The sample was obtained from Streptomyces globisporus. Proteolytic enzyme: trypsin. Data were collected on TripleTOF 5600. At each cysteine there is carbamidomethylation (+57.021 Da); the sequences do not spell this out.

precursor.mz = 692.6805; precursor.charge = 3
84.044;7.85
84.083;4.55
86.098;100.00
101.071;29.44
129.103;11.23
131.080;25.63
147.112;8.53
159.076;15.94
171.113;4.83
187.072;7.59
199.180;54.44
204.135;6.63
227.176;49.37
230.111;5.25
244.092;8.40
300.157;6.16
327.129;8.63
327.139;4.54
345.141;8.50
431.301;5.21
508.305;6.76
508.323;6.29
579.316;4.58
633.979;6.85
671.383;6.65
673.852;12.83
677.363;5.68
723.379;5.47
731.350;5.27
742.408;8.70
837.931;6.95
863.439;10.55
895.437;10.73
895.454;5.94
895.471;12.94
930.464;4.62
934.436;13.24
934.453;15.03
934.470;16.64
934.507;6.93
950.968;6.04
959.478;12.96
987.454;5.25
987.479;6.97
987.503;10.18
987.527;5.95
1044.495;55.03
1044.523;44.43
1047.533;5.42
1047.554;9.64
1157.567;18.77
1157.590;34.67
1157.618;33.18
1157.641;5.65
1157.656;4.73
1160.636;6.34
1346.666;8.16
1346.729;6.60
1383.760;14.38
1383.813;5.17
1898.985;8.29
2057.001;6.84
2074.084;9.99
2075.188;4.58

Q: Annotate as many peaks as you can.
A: 147.112 y1, 204.135 y2, 431.301 y4, 677.363 y6, 863.439 y8, 934.470 y9, 1047.554 y10, 1160.636 y11, 673.852 y13++, 723.379 y14++, 837.931 y16++, 895.454 y17++, 959.478 y18++, 159.076 b2, 129.103 y1-H2O, 950.968 y18-NH3++, 131.080 a2, 300.157 int. GEL, 327.129 int. QDT-H2O, 345.141 int. QDT, 84.044 E-H2O immonium, 86.098 L/I immonium, 101.071 Q immonium

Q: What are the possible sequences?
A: SAQDTQVGELIADAMDKVGK (secure)

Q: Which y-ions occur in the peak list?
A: y1, y2, y4, y6, y8, y9, y10, y11, y13, y14, y16, y17 and y18.

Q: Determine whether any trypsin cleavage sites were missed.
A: The chain stayed uncut after K17, which makes 1.